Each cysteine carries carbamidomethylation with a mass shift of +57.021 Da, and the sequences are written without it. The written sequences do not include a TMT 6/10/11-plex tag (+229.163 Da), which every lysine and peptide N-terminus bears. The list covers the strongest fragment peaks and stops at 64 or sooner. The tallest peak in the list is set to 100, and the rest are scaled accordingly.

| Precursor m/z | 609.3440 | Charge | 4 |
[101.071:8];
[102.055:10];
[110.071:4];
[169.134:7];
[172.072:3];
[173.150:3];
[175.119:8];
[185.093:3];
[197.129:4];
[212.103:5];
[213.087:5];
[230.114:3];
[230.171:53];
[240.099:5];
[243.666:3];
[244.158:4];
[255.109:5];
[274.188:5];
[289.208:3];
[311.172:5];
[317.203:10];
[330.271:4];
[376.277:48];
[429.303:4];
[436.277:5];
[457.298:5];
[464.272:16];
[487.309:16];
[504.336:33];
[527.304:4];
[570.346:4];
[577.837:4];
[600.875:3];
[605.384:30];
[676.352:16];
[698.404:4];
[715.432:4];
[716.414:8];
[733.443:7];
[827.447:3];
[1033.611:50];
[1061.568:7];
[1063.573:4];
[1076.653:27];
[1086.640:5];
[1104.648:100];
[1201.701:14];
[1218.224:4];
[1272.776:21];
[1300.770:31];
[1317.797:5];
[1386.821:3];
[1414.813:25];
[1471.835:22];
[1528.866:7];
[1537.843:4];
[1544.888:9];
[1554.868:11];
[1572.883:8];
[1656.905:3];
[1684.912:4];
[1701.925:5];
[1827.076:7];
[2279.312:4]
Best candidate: SFPDKAPVNGTEQTQK
ID confidence: 99%
Formula: C99[13C]12H179N24[15N]3O33
Calculated mass: 2433.3472 Da
Mass error: -0.1 ppm
Backbone bonds with an ion: 14 of 15
Protein's organism: Homo sapiens
Residues the ladder does not order: P3-D4
What each peak is:
- y1 +K, 376.277
- y2 +Q, 504.336
- y3 +T, 605.384
- y4 +Q, 733.443
- b1 +S, 317.203
- b2 +F, 464.272
- b4 +PD, 676.352
- b5 +K, 1033.611
- b6 +A, 1104.648
- b7 +P, 1201.701
- b8 +V, 1300.770
- b9 +N, 1414.813
- b10 +G, 1471.835
- b11 +T, 1572.883
- b12 +E, 1701.925
- y2-NH3, 487.309
- y2-NH3 2+, 244.158
- y4-H2O, 715.432
- y4-NH3, 716.414
- b6-H2O, 1086.640
- b11-H2O, 1554.868
- b12-NH3, 1684.912
- a1, 289.208
- a2, 436.277
- a6, 1076.653
- a8, 1272.776
- a9, 1386.821
- a11, 1544.888
- internal-PV-CO, 169.134
- internal-NG, 172.072
- internal-PD-CO, 185.093
- internal-PV, 197.129
- internal-QT-H2O, 212.103
- internal-PD, 213.087
- internal-QT, 230.114
- internal-PVN, 311.172
- internal-KA, 429.303
- internal-PDK, 570.346
- immonium Q, 101.071
- immonium E, 102.055
- tag ion, 230.171

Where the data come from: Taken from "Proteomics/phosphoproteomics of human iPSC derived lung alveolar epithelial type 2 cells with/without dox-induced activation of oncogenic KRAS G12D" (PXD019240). Sample species: Homo sapiens. Recorded for this sample: strain: iPSC line with NKX2-1 GFP and SFTPC tdTomato reporters; material: iPSC-derived alveolar epithelial type 2 cells; genotype: doxycycline-inducible KRAS G12D in AAVS1; extract: whole proteome; tmt mix: doxycycline vs vehicle. Digested with trypsin. Data acquired on Q Exactive HF-X. Fragment peaks have been charge-reduced to 1+ wherever their charge could be determined.